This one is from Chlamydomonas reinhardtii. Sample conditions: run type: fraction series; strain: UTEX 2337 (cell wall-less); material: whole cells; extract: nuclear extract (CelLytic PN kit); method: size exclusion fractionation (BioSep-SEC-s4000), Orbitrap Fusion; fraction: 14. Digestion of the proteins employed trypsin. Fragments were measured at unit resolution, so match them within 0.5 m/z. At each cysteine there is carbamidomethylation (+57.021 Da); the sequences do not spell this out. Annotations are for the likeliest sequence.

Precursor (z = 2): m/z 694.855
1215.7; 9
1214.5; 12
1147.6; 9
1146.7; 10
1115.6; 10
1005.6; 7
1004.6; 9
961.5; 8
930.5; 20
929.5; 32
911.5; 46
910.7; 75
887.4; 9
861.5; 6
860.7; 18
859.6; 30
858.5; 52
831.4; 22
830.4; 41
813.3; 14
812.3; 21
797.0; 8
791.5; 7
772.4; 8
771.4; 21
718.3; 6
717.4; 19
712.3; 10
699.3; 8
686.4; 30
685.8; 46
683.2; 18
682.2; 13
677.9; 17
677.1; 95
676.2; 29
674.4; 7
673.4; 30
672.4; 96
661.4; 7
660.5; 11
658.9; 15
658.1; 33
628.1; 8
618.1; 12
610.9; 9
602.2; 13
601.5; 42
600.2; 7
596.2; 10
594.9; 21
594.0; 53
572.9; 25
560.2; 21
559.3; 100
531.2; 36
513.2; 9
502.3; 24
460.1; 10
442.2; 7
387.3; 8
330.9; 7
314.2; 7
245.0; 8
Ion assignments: 245.0 -> b2, 314.2 -> b3-18, 387.3 -> y3, 442.2 -> b4-18, 460.1 -> b4, 502.3 -> y4, 513.2 -> b5-18, 531.2 -> b5, 559.3 -> y5, 560.2 -> y5+i, 572.9 -> y11^2, 600.2 -> b6-18, 618.1 -> b6, 672.4 -> y6, 673.4 -> y6+i, 685.8 -> parent-18^2, 699.3 -> b7-18, 717.4 -> b7, 718.3 -> b7+i, 771.4 -> y7, 772.4 -> y7+i, 812.3 -> b8-18, 830.4 -> b8, 831.4 -> b8+i, 858.5 -> y8, 859.6 -> y8+i, 887.4 -> b9, 929.5 -> y9, 930.5 -> y9+i, 1214.5 -> b12, 1215.7 -> b12+i
First choice: DESQASVIGDIVR [0.99]
Molecular formula: C57H97N17O23; Bond coverage: 9 of 12; Taxon: Chlamydomonas reinhardtii; Neutral mass: 1387.695 Da